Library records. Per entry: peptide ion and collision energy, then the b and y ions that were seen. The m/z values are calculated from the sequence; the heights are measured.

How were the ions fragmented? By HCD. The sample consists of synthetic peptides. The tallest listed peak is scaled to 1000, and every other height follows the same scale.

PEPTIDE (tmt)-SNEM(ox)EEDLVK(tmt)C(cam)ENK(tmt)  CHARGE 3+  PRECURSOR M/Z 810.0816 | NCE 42
317.202: 792 = b1
376.276: 740 = y1
431.245: 719 = b2
490.319: 740 = y2
560.288: 1000 = b3
568.829: 375 = y5²⁺
618.363: 198 = y6²⁺
619.361: 417 = y3
674.905: 583 = y7²⁺
707.323: 52 = b4
732.418: 104 = y8²⁺
779.392: 854 = y4
796.940: 104 = y9²⁺
836.366: 31 = b5
861.461: 104 = y10²⁺
1136.650: 208 = y5
1235.718: 62 = y6

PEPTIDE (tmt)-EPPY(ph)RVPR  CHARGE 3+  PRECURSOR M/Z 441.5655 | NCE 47
175.119: 420 = y1
264.174: 10 = y4²⁺
272.172: 390 = y2
359.213: 1000 = b1
371.240: 130 = y3
434.215: 120 = y6²⁺
456.266: 360 = b2
476.728: 70 = b5²⁺
482.742: 100 = y7²⁺
553.318: 10 = b3
796.348: 20 = b4
867.424: 40 = y6

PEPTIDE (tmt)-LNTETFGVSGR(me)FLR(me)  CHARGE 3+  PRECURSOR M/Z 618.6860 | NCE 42
189.135: 1000 = y1
302.219: 90 = y2
310.206: 20 = y4²⁺
338.716: 40 = y5²⁺
343.254: 350 = b1
382.232: 40 = y6²⁺
431.767: 20 = y7²⁺
449.287: 170 = y3
457.297: 340 = b2
460.277: 40 = y8²⁺
533.811: 50 = y9²⁺
558.345: 360 = b3
584.335: 160 = y10²⁺
648.857: 50 = y11²⁺
687.387: 510 = b4
699.380: 60 = y12²⁺
703.385: 30 = b11²⁺
756.402: 120 = y13²⁺
776.920: 30 = b12²⁺
788.435: 330 = b5
833.462: 40 = b13²⁺
919.547: 20 = y8
935.504: 60 = b6
992.525: 230 = b7
1066.616: 20 = y9
1091.593: 20 = b8
1167.663: 20 = y10

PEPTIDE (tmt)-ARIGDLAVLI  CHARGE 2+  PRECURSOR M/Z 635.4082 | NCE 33
132.102: 40 = y1
245.186: 320 = y2
344.254: 10 = y3
371.724: 330 = b5²⁺
428.266: 50 = b6²⁺
463.785: 330 = b7²⁺
513.319: 1000 = b8²⁺
569.861: 910 = b9²⁺
742.441: 60 = b5
855.525: 20 = b6
926.562: 150 = b7
1025.630: 250 = b8
1138.715: 30 = b9

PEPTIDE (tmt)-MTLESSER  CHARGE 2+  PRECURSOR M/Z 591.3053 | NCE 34
175.119: 1000 = y1
304.162: 50 = y2
361.211: 250 = b1
391.194: 40 = y3
462.258: 200 = b2
478.226: 380 = y4
575.342: 230 = b3
607.268: 60 = y5
704.385: 390 = b4
720.352: 70 = y6
791.417: 140 = b5
821.400: 210 = y7
878.449: 140 = b6
1007.492: 180 = b7

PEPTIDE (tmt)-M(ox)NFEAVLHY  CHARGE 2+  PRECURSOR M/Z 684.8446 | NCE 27
319.140: 900 = y2
377.206: 10 = b1
432.224: 230 = y3
531.293: 40 = y4
594.308: 650 = b8²⁺
602.330: 50 = y5
638.317: 20 = b3
767.360: 110 = b4
838.397: 280 = b5
937.465: 600 = b6
992.484: 10 = y8
1050.549: 1000 = b7

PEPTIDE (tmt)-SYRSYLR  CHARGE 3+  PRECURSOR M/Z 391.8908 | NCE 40
175.119: 1000 = y1
288.203: 360 = y2
317.202: 610 = b1
318.687: 400 = b3²⁺
347.703: 60 = y5²⁺
362.203: 190 = b4²⁺
429.235: 100 = y6²⁺
443.735: 60 = b5²⁺
451.266: 260 = y3
480.266: 230 = b2
538.298: 620 = y4
636.367: 30 = b3
723.399: 10 = b4
886.462: 10 = b5

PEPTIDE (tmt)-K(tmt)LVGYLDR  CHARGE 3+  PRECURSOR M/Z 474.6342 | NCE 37
175.119: 1000 = y1
290.146: 30 = y2
294.218: 230 = b1²⁺
350.760: 270 = b2²⁺
400.294: 190 = b3²⁺
403.230: 30 = y3
428.805: 410 = b4²⁺
510.336: 460 = b5²⁺
566.293: 30 = y4
566.878: 130 = b6²⁺
587.428: 30 = b1
623.315: 260 = y5
624.392: 580 = b7²⁺
722.383: 150 = y6
835.467: 150 = y7
856.602: 30 = b4
1019.665: 30 = b5

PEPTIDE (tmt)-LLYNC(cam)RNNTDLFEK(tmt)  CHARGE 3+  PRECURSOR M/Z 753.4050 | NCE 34
343.254: 390 = b1
376.276: 390 = y1
456.338: 250 = b2
505.318: 270 = y2
525.292: 110 = b6²⁺
582.313: 30 = b7²⁺
619.402: 150 = b3
639.335: 50 = b8²⁺
652.387: 300 = y3
683.370: 20 = y9²⁺
689.859: 50 = b9²⁺
733.445: 120 = b4
747.372: 1000 = b10²⁺
763.385: 30 = y10²⁺
765.471: 570 = y4
803.914: 70 = b11²⁺
820.407: 50 = y11²⁺
877.448: 40 = b12²⁺
880.498: 90 = y5
893.475: 60 = b5
901.938: 110 = y12²⁺
941.970: 70 = b13²⁺
958.480: 170 = y13²⁺
981.545: 50 = y6
1095.588: 20 = y7
1209.631: 30 = y8

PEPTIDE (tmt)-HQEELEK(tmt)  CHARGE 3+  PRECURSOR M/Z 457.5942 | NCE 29
248.147: 180 = b2²⁺
312.669: 500 = b3²⁺
367.229: 330 = b1
376.276: 500 = y1
377.190: 1000 = b4²⁺
433.732: 130 = b5²⁺
495.288: 100 = b2
505.318: 750 = y2
618.402: 400 = y3
624.330: 120 = b3
747.445: 170 = y4
753.373: 250 = b4
866.457: 20 = b5
876.488: 50 = y5

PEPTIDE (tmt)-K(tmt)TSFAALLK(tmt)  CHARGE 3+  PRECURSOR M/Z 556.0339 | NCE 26
294.218: 50 = b1²⁺
344.742: 90 = b2²⁺
376.276: 410 = y1
388.258: 210 = b3²⁺
461.792: 390 = b4²⁺
489.360: 570 = y2
497.310: 550 = b5²⁺
532.829: 790 = b6²⁺
589.371: 1000 = b7²⁺
602.444: 330 = y3
645.913: 410 = b8²⁺
673.481: 330 = y4
744.518: 220 = y5
891.586: 120 = y6
993.613: 60 = b5

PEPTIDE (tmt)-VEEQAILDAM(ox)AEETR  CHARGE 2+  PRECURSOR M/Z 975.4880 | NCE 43
175.119: 780 = y1
276.167: 1000 = y2
329.239: 690 = b1
405.209: 290 = y3
412.184: 20 = y7²⁺
458.281: 730 = b2
526.240: 10 = y9²⁺
534.252: 110 = y4
587.324: 590 = b3
605.289: 220 = y5
618.300: 10 = y11²⁺
715.382: 800 = b4
786.419: 860 = b5
823.361: 10 = y7
899.504: 280 = b6
1012.588: 60 = b7
1127.615: 130 = b8
1198.652: 30 = b9

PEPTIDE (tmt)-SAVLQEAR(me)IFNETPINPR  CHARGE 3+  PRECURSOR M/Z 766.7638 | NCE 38
175.119: 130 = y1
272.172: 350 = y2
317.202: 180 = b1
386.215: 70 = y3
388.239: 240 = b2
487.308: 430 = b3
549.827: 100 = b8²⁺
596.352: 300 = y5
600.392: 330 = b4
606.369: 40 = b9²⁺
679.903: 80 = b10²⁺
697.399: 330 = y6
721.399: 1000 = y12²⁺
728.450: 290 = b5
736.925: 140 = b11²⁺
785.920: 50 = y13²⁺
801.446: 470 = b12²⁺
826.442: 130 = y7
849.950: 70 = y14²⁺
851.970: 490 = b13²⁺
857.493: 370 = b6
900.496: 40 = b14²⁺
906.492: 140 = y15²⁺
928.530: 120 = b7
940.485: 200 = y8
956.026: 90 = y16²⁺
957.038: 180 = b15²⁺
991.545: 150 = y17²⁺
1014.060: 200 = b16²⁺
1062.586: 80 = b17²⁺
1087.553: 280 = y9
1200.637: 150 = y10